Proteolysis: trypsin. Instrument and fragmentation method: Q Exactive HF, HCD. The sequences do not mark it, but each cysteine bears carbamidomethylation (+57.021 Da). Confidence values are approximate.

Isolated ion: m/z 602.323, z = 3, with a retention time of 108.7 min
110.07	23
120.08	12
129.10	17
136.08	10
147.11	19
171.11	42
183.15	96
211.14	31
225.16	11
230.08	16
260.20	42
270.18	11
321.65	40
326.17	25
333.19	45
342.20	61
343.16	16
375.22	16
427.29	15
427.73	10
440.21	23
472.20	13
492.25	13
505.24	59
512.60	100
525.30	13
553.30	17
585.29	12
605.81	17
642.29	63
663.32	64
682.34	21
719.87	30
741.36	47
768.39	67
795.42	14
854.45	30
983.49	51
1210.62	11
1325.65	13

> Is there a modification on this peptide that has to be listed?
No, nothing to report.

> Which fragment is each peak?
512.60 -> y14(3+), 183.15 -> internal PI-28, 768.39 -> y14(2+), 663.32 -> y12(2+), 642.29 -> y6, 342.20 -> internal VEI, 505.24 -> y5, 983.49 -> y9, 741.36 -> y7, 333.19 -> y3, 171.11 -> b2, 321.65 -> y6(2+), 211.14 -> internal PI, 854.45 -> y8, 719.87 -> y13(2+), 110.07 -> immonium H, 682.34 -> internal PIENVE, 553.30 -> internal PIENV, 343.16 -> internal ENV, 492.25 -> y9(2+), 472.20 -> internal ENVE, 1325.65 -> y12, 270.18 -> b3, 427.73 -> y8(2+)

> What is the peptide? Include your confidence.
LGVPIENVEIVHGDTGR
Match confidence: firm